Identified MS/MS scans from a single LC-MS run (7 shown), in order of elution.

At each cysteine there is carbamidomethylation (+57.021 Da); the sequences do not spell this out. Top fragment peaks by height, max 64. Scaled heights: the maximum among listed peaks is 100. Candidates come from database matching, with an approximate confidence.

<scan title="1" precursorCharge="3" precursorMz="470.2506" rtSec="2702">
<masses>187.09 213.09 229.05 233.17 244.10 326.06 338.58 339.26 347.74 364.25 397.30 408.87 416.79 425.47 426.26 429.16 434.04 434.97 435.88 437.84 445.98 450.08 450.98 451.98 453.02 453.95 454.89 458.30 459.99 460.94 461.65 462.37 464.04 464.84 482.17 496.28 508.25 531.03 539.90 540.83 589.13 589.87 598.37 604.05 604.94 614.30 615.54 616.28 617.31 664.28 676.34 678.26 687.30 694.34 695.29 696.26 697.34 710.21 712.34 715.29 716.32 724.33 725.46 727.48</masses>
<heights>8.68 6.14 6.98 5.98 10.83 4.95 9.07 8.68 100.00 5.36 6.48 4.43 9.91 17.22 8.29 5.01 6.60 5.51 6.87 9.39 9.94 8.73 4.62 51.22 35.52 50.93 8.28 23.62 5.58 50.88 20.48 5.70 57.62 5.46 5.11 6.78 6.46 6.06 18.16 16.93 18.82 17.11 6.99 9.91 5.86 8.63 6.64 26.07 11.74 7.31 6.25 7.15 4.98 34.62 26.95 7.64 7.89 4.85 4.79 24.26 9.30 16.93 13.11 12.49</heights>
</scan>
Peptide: CAVDLGVPTAIHR - 99%
Mods: only the fixed ones
Fragment matches: y6²⁺ (347.74); y7²⁺ (397.30); b4 (445.98); y4 (496.28); y10²⁺ (539.90); b6 (616.28); b6+i (617.31); y6 (694.34); b7 (715.29); b7+i (716.32)

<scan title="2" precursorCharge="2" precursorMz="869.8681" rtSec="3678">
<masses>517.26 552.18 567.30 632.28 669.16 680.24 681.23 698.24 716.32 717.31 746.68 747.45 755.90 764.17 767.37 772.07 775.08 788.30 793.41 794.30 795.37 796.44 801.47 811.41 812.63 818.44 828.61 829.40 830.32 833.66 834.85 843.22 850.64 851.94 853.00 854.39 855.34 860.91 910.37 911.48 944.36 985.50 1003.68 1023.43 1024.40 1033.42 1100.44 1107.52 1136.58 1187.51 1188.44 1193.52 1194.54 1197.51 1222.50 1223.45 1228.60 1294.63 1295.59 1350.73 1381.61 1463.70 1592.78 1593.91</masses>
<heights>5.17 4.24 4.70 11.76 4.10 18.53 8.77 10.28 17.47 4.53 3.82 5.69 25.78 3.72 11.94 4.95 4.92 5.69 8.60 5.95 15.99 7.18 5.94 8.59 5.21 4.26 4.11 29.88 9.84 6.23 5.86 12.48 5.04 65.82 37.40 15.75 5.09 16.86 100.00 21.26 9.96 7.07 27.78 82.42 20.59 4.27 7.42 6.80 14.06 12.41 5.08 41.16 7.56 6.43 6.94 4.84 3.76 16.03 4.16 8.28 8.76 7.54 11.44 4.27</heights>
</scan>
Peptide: IDCYSDMSSSIFGEK - 90%
Mods: only the fixed ones
Fragment matches: b4 (552.18); y6 (680.24); y6+i (681.23); y13²⁺ (755.90); y7 (767.37); y8 (854.39); y8+i (855.34); precursor-H2O²⁺ (860.91); a8 (944.36); y9 (985.50); y10 (1100.44); y11 (1187.51); y11+i (1188.44); y12 (1350.73); b13 (1463.70)

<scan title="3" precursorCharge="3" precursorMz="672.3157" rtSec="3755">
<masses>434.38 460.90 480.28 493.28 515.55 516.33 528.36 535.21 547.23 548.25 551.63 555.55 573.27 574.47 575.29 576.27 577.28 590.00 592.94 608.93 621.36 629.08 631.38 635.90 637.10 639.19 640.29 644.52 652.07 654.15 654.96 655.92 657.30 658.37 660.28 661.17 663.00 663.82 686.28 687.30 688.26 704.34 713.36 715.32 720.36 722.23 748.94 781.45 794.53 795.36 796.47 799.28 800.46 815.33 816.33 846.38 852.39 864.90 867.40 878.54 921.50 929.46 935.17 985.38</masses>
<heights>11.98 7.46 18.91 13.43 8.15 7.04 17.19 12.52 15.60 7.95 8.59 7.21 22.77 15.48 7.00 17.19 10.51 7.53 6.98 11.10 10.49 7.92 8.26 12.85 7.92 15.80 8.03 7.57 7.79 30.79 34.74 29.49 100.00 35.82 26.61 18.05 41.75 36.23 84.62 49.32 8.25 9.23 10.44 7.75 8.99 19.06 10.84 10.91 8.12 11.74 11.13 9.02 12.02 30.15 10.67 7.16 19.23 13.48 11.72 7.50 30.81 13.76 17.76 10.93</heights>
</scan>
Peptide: DVNHFASDVYYQGMQLK - 90%
Mods: none
Fragment matches: b9²⁺ (493.28); y5 (576.27); y6-H2O (686.28); y6-H2O+i (687.30); y6 (704.34); b12²⁺ (720.36); b13²⁺ (748.94); y7 (867.40); b15²⁺ (878.54); b16²⁺ (935.17); b9 (985.38)

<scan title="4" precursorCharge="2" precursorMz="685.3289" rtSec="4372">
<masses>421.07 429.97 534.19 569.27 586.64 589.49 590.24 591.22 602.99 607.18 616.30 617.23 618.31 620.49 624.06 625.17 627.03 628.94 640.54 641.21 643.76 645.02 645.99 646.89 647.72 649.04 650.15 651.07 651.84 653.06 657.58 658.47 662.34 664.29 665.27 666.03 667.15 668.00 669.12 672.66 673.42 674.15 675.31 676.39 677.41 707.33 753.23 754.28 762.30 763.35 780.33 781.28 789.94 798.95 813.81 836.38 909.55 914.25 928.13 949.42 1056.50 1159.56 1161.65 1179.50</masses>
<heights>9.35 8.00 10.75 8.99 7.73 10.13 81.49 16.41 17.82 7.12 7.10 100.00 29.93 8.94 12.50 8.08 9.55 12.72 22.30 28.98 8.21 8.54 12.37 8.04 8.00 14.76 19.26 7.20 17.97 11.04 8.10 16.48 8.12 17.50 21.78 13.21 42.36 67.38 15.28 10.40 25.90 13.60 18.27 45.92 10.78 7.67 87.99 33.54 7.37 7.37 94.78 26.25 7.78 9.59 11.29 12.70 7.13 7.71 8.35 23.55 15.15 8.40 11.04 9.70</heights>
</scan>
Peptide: DVVFEYPVTETA - 99%
Mods: none
Fragment matches: y4 (421.07); b5 (590.24); b5+i (591.22); y6 (617.23); y6+i (618.31); precursor-H2O²⁺ (676.39); b6 (753.23); b6+i (754.28); y7-H2O (762.30); y7-NH3 (763.35); y7 (780.33); y7+i (781.28); y8 (909.55); b8 (949.42); y9 (1056.50); b10 (1179.50)

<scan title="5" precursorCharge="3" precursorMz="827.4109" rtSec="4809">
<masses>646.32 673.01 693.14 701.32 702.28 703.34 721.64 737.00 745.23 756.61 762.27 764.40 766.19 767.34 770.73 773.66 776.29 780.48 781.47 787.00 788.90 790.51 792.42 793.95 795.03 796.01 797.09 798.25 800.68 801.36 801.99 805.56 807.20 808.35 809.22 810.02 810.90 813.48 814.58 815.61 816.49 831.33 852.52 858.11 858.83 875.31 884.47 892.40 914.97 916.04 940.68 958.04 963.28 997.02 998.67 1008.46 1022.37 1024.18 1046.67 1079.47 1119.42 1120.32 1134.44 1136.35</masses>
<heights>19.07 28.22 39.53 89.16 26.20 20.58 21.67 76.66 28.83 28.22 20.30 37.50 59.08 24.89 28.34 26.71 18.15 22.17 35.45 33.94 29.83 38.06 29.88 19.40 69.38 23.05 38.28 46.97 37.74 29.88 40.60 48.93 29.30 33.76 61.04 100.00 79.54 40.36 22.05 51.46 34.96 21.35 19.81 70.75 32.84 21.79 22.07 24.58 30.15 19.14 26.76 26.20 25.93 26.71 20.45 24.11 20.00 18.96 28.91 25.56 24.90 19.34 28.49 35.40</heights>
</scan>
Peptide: FYNDLLNQAGPLGNAQSELLM(ox)R - 90%
Mods: oxidation on M21
Fragment matches: y12²⁺ (673.01); y13²⁺ (701.32); y14²⁺ (737.00); y6 (764.40); b6 (766.19); b6+i (767.34); b15²⁺ (795.03); y15²⁺ (800.68); y16²⁺ (858.11); b16²⁺ (858.83); y7-NH3 (875.31); y7 (892.40); y17²⁺ (914.97); y8 (963.28); b8 (1008.46); b9 (1079.47); b10-NH3 (1119.42); b10-NH3+i (1120.32); y10 (1134.44); b10 (1136.35)

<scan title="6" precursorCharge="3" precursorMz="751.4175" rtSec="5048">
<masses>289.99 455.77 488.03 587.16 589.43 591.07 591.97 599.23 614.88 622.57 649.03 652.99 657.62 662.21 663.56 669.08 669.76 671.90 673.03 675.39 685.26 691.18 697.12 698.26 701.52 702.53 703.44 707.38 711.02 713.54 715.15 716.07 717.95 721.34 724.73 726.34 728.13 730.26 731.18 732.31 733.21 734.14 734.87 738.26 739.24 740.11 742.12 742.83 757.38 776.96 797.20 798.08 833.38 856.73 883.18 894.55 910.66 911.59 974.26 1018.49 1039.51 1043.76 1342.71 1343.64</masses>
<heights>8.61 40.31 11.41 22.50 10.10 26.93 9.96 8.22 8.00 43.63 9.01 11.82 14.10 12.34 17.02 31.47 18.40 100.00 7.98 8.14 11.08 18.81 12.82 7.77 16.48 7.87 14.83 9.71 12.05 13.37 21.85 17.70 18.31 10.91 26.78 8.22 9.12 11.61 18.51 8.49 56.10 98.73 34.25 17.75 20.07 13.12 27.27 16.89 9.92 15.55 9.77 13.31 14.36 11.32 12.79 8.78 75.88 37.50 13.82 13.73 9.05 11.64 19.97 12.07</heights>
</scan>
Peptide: DTAFGAVASHSQAVPILVSLLR - 90%
Mods: none
Fragment matches: y8²⁺ (455.77); y5 or b12²⁺ (587.16); b13²⁺ (622.57); b7 (662.21); b14²⁺ (671.90); b8 (733.21); b16²⁺ (776.96); b17²⁺ (833.38); b18²⁺ (883.18); y8 (910.66); y8+i (911.59); y20²⁺ (1018.49); b21²⁺ (1039.51); b14 (1342.71); b14+i (1343.64)

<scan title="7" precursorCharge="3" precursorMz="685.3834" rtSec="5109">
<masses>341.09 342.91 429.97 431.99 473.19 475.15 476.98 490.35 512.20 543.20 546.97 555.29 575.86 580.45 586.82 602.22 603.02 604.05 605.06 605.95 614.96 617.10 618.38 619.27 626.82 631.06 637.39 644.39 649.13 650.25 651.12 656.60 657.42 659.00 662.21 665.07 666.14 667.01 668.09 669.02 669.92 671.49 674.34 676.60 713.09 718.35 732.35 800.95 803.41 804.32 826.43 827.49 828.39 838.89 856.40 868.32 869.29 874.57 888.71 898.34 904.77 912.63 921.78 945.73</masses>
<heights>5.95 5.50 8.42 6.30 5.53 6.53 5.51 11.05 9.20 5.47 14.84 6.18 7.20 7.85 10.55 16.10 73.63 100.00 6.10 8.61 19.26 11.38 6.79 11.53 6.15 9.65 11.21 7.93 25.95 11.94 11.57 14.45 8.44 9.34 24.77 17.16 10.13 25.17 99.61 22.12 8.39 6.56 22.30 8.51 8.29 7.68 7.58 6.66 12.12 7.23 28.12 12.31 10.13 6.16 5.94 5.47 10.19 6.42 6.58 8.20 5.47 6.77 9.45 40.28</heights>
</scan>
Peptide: VIGGDISAIPGISAALEETIK - 90%
Mods: none
Fragment matches: y4-NH3 (473.19); y4 (490.35); b6 (555.29); y12²⁺ (614.96); y5 (619.27); y13²⁺ (671.49); b16²⁺ (718.35); y6 (732.35); y7 (803.41); y7+i (804.32); b9 (826.43); b9+i (827.49); y8-H2O (856.40); y8 (874.57); b19²⁺ (898.34); y19²⁺ (921.78); b20-H2O²⁺ (945.73)

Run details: Digestion: trypsin. Which fragmentation method? CID. The fragment scans are low resolution (about ±0.5 m/z).